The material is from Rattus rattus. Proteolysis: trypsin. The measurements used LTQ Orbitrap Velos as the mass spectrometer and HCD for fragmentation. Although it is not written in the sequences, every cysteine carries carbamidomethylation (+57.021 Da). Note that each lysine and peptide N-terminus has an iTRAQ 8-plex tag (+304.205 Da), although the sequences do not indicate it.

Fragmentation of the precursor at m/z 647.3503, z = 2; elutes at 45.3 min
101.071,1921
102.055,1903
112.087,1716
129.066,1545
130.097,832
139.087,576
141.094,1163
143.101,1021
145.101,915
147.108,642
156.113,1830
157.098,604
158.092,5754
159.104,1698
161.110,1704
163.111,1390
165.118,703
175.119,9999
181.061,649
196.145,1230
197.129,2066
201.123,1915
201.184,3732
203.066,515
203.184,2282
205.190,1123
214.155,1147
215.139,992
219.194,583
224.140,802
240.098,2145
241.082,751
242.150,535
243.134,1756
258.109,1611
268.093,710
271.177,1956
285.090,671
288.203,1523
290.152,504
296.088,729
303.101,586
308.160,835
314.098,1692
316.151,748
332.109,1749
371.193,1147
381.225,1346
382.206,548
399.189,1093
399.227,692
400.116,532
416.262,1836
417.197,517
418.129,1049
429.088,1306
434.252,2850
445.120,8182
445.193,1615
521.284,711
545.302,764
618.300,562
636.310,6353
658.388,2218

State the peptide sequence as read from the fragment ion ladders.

From precursor m/z 647.3503 and charge 2+, the neutral mass comes to 1292.686 Da.

The y-ion series, read from the C-terminus, with a start of 19.018 (water plus a proton):
y1 175.119: +156.101 = R
y2 288.203: +113.084 = L/I
y3 416.262: +128.059 = Q
y4 545.302: +129.040 = E
y5 658.388: +113.086 = L/I
Spacing between the final y ion and MH+: 635.31 = unidentified residues

From the N-terminus, the b series, with one proton (1.007) as its origin:
b1 434.252: +433.245 = E with the terminal +304.21
b2 521.284: +87.032 = S
b3 636.310: +115.026 = D

The matched sequence, ESDIEQLR, has a theoretical mass of 1292.688 Da. These steps cannot tell L from I.

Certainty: firm
Peaks accounted for: 175.119 (y1) | 288.203 (y2) | 416.262 (y3) | 545.302 (y4) | 658.388 (y5) | 434.252 (b1) | 521.284 (b2) | 636.310 (b3) | 158.092 (y1-NH3) | 271.177 (y2-NH3) | 399.227 (y3-NH3) | 618.300 (b3-H2O) | 316.151 (internal-SDI) | 371.193 (internal-IEQ) | 445.193 (internal-SDIE) | 101.071 (imm. Q) | 102.055 (imm. E) | 112.087 (imm. R-NH3)